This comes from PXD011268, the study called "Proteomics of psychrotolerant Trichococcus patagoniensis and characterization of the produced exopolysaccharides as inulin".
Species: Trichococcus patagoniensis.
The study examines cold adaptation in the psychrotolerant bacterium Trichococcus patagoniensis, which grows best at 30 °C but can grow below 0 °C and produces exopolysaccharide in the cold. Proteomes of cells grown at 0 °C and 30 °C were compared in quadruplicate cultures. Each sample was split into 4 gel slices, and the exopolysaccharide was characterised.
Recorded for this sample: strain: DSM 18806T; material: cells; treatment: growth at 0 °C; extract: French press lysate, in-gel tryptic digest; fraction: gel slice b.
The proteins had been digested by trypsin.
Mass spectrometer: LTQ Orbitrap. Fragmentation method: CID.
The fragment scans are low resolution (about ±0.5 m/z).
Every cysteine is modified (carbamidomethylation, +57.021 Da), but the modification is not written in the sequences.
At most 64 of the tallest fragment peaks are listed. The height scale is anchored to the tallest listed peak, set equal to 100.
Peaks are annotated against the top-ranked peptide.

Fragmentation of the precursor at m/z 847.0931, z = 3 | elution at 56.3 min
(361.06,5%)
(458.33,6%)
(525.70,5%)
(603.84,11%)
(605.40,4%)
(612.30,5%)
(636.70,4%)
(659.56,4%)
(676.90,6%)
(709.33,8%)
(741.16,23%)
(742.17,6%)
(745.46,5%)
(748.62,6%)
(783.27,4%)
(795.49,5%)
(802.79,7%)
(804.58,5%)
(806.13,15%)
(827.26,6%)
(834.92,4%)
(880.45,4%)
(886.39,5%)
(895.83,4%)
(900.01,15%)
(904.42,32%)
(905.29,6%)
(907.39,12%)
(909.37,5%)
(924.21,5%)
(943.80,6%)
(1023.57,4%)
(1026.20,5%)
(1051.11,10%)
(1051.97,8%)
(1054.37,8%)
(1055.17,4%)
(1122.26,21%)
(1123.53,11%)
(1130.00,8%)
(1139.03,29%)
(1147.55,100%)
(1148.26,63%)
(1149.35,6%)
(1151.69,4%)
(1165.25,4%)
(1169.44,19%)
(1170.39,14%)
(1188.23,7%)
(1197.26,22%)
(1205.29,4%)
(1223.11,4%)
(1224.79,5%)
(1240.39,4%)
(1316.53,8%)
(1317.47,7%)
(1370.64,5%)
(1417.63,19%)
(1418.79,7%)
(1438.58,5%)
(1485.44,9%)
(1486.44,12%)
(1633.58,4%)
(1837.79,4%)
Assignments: 361.06 [y3+]; 806.13 [y7+]; 907.39 [y8+]; 1054.37 [y9+]; 1169.44 [y10+]; 1316.53 [y11+]; 1417.63 [y12+]; 709.33 [y12++]; 900.01 [y15++]; 741.16 [b7+]; 904.42 [b8+]; 1051.11 [b9+]; 1122.26 [b10+]; 612.30 [b11++]; 1370.64 [b12+]; 1485.44 [b13+]; 895.83 [b16++]; 1147.55 [b20++]; 1197.26 [b21++]; 1139.03 [b20-NH3++ or b20-H2O++]; 742.17 [b7+ M+1]; 905.29 [b8+ M+1]; 1051.97 [b9+ M+1]; 1170.39 [y10+ M+1]; 1317.47 [y11+ M+1]; 1418.79 [y12+ M+1]
ID: RAETPADYFATFDFTGLFKDVK
Certainty: very strong
Alternative assignments: none found
PTMs: none; Formula: C119H171N27O35; Calculated monoisotopic mass: 2538.2431 Da; Mass error: +5.7 ppm; Share of listed intensity explained: 61%; Bond coverage: 13 of 21; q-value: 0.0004; Species: Trichococcus patagoniensis; Observed mass: 2538.257 Da; Stretches of unproven order: R1-D7, L17-K19